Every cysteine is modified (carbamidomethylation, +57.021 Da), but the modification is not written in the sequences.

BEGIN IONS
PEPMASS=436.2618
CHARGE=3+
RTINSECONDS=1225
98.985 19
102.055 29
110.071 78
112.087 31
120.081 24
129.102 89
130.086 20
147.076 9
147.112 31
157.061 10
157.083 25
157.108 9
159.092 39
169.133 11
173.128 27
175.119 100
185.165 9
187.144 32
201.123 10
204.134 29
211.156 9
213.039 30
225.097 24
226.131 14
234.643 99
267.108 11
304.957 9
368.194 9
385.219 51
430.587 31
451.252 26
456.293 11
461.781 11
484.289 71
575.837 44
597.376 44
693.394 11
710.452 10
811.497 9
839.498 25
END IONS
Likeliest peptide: RVEVILEHRR
How sure: high, 99%
Modified residues: none; Molecular formula: C56H99N21O15; Mass error: +0.5 ppm; Explained intensity: 62%; Bonds covered: 7 of 9; Residues whose order the peaks leave open: V2-E3, H8-R9
Peaks accounted for: 175.119 -> y1 | 234.643 -> y3^2 | 461.781 -> y7^2 | 575.837 -> y9^2 | 385.219 -> b3 | 484.289 -> b4 | 597.376 -> b5 | 710.452 -> b6 | 839.498 -> b7 | 157.108 -> y1-18 | 451.252 -> y3-17 | 226.131 -> y3-17^2 | 120.081 -> b2-17^2 | 368.194 -> b3-17 | 456.293 -> a4 | 430.587 -> parent-17^3 | 267.108 -> internal-EH | 102.055 -> immonium E | 110.071 -> immonium H | 112.087 -> immonium R-17

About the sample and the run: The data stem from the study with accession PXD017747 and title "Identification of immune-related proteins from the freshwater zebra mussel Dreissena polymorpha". Taxon: Dreissena polymorpha. Digest: trypsin. Spectrometer: Q Exactive HF.